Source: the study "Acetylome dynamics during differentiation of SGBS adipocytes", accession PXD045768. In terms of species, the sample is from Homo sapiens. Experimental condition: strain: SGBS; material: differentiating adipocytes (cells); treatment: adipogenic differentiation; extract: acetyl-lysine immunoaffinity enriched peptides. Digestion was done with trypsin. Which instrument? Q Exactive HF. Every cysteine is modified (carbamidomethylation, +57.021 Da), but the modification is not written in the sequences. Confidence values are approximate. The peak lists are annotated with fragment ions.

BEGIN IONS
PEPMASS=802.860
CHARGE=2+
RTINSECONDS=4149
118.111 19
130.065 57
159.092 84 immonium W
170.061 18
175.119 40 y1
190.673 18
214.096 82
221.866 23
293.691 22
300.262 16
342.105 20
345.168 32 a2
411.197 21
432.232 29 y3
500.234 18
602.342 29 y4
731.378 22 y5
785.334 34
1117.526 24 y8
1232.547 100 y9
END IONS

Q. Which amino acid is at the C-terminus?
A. R, arginine.

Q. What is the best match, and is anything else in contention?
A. WWDEEQEK(ac)AWR
Confidence: high

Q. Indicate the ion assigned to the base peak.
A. mz=1232.547; ion=y9; description=the last 9 residues (DEEQEKAWR), charge 1+

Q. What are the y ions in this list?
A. y1, y3, y4, y5, y8 and y9.

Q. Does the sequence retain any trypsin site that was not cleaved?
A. Zero missed sites.